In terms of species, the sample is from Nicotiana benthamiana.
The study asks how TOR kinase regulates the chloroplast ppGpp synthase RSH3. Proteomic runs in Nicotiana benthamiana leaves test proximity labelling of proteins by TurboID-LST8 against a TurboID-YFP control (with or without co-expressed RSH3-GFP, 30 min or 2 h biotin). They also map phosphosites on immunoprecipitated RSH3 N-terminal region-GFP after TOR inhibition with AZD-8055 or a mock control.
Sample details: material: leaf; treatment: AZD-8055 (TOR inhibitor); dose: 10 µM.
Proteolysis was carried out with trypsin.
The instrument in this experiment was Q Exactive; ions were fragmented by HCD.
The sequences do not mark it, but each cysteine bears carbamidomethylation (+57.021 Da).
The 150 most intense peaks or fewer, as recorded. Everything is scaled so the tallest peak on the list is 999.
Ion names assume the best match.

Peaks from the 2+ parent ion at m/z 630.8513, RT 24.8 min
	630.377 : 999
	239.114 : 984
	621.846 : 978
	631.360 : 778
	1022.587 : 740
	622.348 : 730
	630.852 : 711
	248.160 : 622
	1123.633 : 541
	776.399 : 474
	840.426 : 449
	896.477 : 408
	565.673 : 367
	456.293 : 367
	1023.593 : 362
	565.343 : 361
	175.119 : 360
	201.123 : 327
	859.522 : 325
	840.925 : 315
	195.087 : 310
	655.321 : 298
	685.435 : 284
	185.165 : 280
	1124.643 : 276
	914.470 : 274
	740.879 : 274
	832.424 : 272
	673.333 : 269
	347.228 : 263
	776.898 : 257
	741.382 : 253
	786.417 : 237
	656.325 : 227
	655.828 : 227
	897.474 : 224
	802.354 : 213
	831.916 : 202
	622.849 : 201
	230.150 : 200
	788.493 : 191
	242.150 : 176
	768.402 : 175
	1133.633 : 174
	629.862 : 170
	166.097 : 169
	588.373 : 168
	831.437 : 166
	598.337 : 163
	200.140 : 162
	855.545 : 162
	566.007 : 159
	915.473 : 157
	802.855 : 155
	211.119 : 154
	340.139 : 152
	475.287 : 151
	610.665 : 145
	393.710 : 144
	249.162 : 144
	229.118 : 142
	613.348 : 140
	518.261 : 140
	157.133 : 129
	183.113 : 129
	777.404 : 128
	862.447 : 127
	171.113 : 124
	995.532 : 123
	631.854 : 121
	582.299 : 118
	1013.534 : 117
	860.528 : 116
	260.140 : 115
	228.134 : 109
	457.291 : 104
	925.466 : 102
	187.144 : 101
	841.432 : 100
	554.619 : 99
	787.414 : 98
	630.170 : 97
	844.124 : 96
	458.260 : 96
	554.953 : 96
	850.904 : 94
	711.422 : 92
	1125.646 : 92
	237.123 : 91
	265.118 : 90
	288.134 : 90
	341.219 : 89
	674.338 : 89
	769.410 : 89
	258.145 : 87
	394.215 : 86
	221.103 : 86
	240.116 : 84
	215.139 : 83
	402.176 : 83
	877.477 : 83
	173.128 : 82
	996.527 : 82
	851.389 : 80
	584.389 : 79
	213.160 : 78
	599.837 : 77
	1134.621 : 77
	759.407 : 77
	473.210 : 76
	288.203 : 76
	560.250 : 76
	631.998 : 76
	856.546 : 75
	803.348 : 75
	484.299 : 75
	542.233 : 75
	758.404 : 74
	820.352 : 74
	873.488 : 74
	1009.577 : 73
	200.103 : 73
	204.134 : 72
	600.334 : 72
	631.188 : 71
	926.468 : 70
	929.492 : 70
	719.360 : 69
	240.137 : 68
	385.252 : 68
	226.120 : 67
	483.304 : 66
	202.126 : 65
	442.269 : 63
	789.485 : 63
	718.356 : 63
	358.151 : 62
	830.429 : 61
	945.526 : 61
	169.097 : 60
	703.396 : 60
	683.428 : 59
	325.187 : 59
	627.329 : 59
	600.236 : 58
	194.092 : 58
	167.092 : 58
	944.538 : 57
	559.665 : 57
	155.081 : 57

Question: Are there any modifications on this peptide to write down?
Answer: Negative.

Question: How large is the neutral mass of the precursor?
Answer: The calculation (m/z − 1.00728) × 2 returns 1259.688 Da.

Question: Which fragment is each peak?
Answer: 173.13 is internal-SI-CO | 183.11 is internal-SI-H2O | 200.14 is internal-QV-CO | 201.12 is internal-SI | 202.13 is internal-SI isotope | 211.12 is a2 | 221.10 is b2-H2O | 228.13 is internal-QV | 230.15 is y2-H2O | 237.12 is internal-TY-CO | 239.11 is b2 | 240.12 is b2 isotope | 242.15 is internal-LQ | 248.16 is y2 | 249.16 is y2 isotope | 265.12 is internal-TY | 341.22 is internal-LQV | 347.23 is y3 | 393.71 is b7++ | 394.22 is b7++ isotope | 402.18 is b3 | 458.26 is y4-NH3 | 473.21 is b4 | 475.29 is y4 | 542.23 is b5-H2O | 560.25 is b5 | 588.37 is y5 | 621.85 is p-H2O++ | 622.35 is p-H2O++ isotope | 622.85 is p-H2O++ 2nd isotope | 630.85 is p++ | 655.32 is b6-H2O | 656.33 is b6-H2O isotope | 673.33 is b6 | 674.34 is b6 isotope | 768.40 is b7-H2O | 769.41 is b7-H2O isotope | 786.42 is b7 | 787.41 is b7 isotope | 788.49 is y7 | 859.52 is y8 | 860.53 is y8 isotope | 914.47 is b8 | 915.47 is b8 isotope | 995.53 is b9-H2O | 996.53 is b9-H2O isotope | 1013.53 is b9 | 1022.59 is y9 | 1023.59 is y9 isotope | 1123.63 is y10 | 1124.64 is y10 isotope | 1125.65 is y10 2nd isotope

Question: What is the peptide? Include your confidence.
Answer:
  HTYASILQVTK [near certain, 99%]

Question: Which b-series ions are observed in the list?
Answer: b2, b3, b4, b5, b6, b7, b8 and b9.

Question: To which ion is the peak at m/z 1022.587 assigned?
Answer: The peak at m/z 1022.587 belongs to y9, i.e. the last 9 residues (YASILQVTK), charge 1+.